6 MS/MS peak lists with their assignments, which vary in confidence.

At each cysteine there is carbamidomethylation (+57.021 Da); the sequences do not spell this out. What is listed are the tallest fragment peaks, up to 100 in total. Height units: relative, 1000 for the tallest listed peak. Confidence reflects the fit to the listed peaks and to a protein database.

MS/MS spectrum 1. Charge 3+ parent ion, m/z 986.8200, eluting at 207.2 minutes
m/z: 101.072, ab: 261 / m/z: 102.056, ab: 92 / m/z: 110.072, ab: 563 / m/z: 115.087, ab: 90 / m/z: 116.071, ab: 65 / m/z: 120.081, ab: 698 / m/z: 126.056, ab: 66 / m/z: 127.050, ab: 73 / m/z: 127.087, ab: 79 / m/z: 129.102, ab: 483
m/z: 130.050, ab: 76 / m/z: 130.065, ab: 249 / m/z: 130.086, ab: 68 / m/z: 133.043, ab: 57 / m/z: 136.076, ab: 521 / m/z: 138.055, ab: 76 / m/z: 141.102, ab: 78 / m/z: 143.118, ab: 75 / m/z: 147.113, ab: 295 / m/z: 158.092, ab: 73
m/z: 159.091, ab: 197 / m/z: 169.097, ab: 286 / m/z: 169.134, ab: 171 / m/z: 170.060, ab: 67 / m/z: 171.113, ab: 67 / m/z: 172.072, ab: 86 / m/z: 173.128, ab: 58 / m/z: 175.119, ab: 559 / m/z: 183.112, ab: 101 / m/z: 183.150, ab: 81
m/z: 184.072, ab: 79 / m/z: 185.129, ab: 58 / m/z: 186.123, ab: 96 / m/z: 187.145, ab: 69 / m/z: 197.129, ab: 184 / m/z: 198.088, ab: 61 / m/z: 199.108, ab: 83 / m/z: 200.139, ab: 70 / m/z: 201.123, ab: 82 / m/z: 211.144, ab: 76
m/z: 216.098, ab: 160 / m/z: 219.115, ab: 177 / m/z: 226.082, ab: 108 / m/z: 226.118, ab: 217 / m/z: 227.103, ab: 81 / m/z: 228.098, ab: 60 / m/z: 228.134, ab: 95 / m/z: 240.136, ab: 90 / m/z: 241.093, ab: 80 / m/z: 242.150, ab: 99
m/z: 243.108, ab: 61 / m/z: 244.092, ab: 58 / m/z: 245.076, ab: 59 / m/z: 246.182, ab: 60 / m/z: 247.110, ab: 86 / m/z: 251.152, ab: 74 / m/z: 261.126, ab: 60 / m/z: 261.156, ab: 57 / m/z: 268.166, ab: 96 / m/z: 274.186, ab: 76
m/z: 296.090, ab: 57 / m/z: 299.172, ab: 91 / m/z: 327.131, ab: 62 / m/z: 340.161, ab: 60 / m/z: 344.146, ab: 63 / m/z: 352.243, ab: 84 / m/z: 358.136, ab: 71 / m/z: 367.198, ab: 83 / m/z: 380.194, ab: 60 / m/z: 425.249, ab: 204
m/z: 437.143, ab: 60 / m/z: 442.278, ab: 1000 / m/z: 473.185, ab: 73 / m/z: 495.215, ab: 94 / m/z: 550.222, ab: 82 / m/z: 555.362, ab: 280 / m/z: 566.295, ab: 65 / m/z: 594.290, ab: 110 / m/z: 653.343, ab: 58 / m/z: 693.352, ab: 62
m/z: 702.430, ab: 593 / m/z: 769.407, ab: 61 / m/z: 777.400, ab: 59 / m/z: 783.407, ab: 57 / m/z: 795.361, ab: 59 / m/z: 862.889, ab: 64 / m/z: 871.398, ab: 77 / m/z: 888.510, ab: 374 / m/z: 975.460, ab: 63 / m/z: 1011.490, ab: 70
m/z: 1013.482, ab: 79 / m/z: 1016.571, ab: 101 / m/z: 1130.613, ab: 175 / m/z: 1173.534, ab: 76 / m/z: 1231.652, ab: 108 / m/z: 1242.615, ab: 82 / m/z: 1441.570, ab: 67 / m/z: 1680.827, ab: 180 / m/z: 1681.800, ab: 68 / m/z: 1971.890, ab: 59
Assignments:
175.119: y1 +R
274.186: y2 +V
442.278: y4 +PA
555.362: y5 +I
702.430: y6 +F
888.510: y7 +W
1016.571: y8 +Q
1130.613: y9 +N
1231.652: y10 +T
172.072: b3 +GGG
158.092: y1-NH3
425.249: y4-NH3
141.102: PA-CO internal
143.118: GI-CO internal
169.097: PA internal
171.113: GI internal
183.150: IP-CO internal
198.088: NT-H2O internal
211.144: IP internal
216.098: NT internal
243.108: NQ internal
245.076: N[Deamidated]E internal
251.152: LH internal
268.166: PAV internal
344.146: VDE internal
380.194: ELH internal
101.072: immonium Q
102.056: immonium E
110.072: immonium H
120.081: immonium F
136.076: immonium Y
159.091: immonium W
Match: GGGN[Deamidated]EGIVDELHVYNTATNQWFIPAVR
How sure: 55%
Runners-up: GGGNEGIVDELHVYNTATNQWFIPAVR at M+1 (prob. 15%); GGGNEGIVDELHVYN[Deamidated]TATNQWFIPAVR (prob. 15%)
Species: Homo sapiens

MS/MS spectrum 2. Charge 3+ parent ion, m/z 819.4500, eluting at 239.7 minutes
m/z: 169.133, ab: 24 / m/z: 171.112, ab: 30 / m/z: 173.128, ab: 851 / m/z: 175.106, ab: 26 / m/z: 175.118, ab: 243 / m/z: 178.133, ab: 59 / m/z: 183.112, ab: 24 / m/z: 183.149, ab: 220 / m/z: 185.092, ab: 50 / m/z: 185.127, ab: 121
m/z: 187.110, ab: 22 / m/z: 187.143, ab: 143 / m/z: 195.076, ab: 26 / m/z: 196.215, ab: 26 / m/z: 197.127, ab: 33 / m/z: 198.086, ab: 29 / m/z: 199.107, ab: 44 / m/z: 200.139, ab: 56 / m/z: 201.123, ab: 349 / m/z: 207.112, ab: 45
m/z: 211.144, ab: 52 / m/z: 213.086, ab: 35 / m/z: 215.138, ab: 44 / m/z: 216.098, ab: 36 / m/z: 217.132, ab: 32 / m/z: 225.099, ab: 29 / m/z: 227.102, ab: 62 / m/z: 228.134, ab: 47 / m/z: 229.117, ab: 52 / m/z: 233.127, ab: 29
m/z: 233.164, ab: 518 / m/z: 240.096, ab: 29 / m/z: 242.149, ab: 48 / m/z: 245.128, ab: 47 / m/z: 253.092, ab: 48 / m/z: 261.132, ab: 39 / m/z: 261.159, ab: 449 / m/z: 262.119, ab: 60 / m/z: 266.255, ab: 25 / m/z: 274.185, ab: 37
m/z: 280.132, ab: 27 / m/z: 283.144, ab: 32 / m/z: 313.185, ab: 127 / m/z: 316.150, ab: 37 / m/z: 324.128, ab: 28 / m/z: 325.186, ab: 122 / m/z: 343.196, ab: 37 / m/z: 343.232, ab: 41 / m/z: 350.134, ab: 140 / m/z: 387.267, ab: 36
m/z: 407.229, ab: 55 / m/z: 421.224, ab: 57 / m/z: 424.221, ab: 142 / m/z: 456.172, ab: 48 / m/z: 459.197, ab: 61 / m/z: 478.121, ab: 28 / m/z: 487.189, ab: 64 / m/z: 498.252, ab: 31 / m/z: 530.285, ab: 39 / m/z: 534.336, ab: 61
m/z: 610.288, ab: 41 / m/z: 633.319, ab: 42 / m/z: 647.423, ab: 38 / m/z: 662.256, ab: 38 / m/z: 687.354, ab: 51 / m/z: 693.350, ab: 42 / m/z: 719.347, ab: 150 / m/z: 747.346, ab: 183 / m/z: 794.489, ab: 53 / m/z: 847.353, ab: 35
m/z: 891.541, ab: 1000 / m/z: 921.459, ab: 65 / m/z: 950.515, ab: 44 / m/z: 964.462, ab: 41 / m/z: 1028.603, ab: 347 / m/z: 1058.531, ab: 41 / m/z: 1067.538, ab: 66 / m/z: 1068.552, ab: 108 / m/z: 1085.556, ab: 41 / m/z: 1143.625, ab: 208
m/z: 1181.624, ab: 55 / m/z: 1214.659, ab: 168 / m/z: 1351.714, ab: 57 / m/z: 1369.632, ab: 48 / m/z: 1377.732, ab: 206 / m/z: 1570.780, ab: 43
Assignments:
175.118: y1 +R
387.267: y3 +VI
534.336: y4 +F
647.423: y5 +L
794.489: y6 +F
891.541: y7 +P
1028.603: y8 +H
1143.625: y9 +D
1214.659: y10 +A
324.128: ADH internal
Match: [Carbamyl]-KQLPQSTLFRADHPFLFVIR
How sure: 90%
Runners-up: none close
Species: Homo sapiens

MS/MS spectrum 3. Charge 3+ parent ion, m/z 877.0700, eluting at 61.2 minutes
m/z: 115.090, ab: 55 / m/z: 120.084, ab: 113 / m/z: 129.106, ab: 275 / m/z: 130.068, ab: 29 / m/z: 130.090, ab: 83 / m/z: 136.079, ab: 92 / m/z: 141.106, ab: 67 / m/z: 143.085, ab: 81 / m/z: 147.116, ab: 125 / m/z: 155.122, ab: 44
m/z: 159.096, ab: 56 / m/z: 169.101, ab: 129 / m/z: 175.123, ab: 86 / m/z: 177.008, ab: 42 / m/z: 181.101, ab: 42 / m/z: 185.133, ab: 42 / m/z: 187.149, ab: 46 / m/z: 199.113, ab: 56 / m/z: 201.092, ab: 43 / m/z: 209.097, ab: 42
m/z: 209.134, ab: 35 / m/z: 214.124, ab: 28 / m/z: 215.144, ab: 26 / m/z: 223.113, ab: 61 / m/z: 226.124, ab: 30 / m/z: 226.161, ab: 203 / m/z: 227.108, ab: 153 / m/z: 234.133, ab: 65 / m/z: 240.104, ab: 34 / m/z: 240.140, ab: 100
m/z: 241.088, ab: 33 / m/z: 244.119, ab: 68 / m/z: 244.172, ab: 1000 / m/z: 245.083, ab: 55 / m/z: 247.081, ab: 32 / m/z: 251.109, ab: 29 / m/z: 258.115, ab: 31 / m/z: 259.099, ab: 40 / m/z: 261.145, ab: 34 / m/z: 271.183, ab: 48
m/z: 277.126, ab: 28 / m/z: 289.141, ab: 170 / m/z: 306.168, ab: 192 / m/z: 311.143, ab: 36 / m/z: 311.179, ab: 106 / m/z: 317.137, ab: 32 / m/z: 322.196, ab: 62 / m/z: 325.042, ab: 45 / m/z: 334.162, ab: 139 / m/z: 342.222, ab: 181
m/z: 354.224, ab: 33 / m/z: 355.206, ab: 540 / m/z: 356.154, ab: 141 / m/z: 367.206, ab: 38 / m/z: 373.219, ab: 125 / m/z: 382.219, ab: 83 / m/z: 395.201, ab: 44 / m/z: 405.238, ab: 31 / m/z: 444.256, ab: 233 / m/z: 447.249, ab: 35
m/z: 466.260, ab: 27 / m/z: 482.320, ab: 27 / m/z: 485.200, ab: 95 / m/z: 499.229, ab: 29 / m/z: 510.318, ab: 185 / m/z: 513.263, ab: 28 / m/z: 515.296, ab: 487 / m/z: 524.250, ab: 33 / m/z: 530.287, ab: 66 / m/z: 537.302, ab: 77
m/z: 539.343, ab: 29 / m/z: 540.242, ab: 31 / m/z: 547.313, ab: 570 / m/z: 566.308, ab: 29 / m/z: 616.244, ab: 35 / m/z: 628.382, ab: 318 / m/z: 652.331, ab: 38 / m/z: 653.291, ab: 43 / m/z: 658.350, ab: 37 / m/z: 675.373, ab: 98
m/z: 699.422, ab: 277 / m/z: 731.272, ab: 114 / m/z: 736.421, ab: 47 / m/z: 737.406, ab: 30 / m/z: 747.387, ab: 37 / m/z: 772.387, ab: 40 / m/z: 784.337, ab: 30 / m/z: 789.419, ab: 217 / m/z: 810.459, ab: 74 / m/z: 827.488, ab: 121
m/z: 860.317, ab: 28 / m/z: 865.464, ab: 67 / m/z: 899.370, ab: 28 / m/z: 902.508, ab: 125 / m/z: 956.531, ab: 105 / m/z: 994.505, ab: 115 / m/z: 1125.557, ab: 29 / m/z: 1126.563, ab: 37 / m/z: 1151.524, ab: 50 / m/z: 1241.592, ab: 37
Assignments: -
Match: no confident match

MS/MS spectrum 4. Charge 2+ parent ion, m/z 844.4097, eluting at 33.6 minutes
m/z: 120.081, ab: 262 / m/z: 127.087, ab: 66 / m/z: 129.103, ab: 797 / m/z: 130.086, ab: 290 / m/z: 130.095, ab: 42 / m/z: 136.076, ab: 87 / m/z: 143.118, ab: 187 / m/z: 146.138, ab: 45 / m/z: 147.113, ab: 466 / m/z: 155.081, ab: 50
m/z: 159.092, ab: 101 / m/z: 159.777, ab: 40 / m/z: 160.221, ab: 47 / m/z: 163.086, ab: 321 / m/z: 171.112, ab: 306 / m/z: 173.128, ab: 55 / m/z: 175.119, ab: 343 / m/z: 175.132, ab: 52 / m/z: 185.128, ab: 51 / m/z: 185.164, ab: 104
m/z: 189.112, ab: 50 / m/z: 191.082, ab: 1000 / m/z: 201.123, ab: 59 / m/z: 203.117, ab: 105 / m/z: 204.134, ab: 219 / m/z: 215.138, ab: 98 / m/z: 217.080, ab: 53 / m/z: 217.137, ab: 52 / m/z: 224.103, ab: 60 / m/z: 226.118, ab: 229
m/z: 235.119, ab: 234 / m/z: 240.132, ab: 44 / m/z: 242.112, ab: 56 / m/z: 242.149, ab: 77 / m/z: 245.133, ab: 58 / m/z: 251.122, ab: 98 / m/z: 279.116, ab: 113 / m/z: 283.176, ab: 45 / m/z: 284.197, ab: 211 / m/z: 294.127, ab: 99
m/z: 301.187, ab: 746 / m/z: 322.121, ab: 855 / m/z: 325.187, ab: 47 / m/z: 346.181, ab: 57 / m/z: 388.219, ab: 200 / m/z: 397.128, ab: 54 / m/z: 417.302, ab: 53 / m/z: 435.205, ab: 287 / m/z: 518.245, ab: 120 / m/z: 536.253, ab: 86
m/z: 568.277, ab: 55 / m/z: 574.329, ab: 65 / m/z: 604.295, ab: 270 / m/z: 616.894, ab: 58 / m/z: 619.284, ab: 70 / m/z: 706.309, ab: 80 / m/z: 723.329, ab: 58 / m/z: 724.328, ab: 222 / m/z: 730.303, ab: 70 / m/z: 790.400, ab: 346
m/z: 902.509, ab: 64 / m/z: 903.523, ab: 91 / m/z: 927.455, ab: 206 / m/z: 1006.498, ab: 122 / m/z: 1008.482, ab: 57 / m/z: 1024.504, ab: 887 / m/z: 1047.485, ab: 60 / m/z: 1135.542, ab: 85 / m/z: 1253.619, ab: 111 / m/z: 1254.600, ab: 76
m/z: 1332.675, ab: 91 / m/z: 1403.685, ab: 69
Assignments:
147.113: y1 +K
204.134: y2 +G
301.187: y3 +P
388.219: y4 +S
604.295: y6 +SE
790.400: y8 +SV
927.455: y9 +H
1024.504: y10 +P
1253.619: y12 +TQ
191.082: b1 +[Carbamyl]-F
322.121: b2 +M
435.205: b3 +L
536.253: b4 +T
129.103: y1-H2O
130.086: y1-NH3
283.176: y3-H2O
1006.498: y10-H2O
1135.542: y11-NH3
568.277: y11-NH3++
518.245: b4-H2O
163.086: a1
294.127: a2
127.087: PG-CO internal
155.081: PG internal
215.138: LT internal
217.080: SE internal
217.137: ML-CO internal
224.103: SPG-H2O internal
226.118: QP internal
235.119: PH internal
242.112: SPG internal
245.133: ML internal
346.181: MLT internal
120.081: immonium F
Match: [Carbamyl]-FMLTQPHSVSESPGK
How sure: 99%
Runners-up: none close
Species: Homo sapiens

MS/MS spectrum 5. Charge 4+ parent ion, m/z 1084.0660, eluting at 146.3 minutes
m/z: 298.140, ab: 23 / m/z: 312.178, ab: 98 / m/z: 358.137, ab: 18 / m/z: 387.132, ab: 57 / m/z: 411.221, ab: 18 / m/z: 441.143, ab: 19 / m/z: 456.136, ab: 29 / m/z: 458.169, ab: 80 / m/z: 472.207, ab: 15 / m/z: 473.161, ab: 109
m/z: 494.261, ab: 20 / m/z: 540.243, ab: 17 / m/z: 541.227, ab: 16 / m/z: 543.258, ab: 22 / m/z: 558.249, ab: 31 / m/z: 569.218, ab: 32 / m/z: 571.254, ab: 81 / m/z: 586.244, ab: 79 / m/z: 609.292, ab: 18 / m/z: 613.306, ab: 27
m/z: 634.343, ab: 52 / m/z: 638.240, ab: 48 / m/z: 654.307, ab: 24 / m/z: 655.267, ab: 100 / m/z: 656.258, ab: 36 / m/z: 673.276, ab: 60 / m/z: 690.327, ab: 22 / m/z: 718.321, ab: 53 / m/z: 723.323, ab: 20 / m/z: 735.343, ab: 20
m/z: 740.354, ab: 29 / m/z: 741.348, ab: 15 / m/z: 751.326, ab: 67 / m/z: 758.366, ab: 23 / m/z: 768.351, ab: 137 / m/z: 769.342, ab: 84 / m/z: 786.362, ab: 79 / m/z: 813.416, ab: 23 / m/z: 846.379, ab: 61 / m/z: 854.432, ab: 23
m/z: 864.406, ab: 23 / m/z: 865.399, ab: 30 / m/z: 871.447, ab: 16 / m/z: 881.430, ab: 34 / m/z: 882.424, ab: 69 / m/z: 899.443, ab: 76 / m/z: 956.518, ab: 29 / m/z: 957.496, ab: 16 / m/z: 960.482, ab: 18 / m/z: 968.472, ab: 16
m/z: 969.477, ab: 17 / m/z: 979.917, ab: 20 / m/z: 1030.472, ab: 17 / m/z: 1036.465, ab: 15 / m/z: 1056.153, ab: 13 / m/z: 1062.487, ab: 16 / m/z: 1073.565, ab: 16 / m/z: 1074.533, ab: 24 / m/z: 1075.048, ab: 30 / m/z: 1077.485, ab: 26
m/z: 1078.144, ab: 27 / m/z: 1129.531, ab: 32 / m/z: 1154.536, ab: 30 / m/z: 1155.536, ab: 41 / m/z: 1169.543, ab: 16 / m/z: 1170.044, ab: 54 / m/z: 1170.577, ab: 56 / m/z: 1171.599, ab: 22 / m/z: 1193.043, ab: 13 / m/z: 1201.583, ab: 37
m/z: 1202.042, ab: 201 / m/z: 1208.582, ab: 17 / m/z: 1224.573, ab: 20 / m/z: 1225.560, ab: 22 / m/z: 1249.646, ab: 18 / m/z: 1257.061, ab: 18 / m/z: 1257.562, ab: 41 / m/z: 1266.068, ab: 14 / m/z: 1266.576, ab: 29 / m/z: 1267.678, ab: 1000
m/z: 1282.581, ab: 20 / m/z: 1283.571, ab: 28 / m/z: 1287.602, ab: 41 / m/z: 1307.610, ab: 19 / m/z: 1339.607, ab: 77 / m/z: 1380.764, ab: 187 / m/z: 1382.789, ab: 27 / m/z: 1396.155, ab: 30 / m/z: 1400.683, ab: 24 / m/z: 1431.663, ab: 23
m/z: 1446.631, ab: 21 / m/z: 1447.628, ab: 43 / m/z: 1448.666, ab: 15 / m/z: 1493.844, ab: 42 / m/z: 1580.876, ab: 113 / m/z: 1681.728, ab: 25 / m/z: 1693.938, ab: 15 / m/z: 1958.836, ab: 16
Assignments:
312.178: y2 +HR
613.306: y5 +SVD
813.416: y7 +TV
960.482: y8 +F
1073.565: y9 +L
1267.678: y11 +PP
634.343: y11++
1380.764: y12 +I
1493.844: y13 +I
1580.876: y14 +S
1693.938: y15 +I
1249.646: y11-H2O
1075.048: y19-NH3++
690.327: b5-NH3
358.137: NNE internal
473.161: NNED internal
Match: [Acetyl]-VRFFDEESYSLLRKAQRNNEDISIIPPLFTVSVDHR
How sure: 90%
Runners-up: none close
Species: Homo sapiens

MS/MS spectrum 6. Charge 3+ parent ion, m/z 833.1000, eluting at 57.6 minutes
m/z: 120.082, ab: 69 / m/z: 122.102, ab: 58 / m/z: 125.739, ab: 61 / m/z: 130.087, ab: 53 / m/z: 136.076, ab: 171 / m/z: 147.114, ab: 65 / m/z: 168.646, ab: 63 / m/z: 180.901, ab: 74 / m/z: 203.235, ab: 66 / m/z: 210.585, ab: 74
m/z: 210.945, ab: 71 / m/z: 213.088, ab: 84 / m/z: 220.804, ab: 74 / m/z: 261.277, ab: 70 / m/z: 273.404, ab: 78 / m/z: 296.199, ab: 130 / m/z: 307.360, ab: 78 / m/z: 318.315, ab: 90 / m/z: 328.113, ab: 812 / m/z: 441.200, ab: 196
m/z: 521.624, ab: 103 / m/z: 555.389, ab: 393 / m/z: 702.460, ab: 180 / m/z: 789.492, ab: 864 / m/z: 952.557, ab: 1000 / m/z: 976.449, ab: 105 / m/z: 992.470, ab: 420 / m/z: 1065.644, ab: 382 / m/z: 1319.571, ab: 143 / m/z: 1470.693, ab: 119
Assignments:
147.114: y1 +K
555.389: y5
702.460: y6 +F
789.492: y7 +S
952.557: y8 +Y
1065.644: y9 +L
992.470: b10
1319.571: b13 +PDD
130.087: y1-NH3
213.088: PD internal
296.199: PVV internal
328.113: PDD internal
441.200: PDDL internal
120.082: immonium F
136.076: immonium Y
Match: VISDGNSYGVPDDLLYSFPVVIK
How sure: 90%
Runners-up: none close
Species: Homo sapiens

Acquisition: Origin (species): Homo sapiens. The experiment used HCD for fragmentation.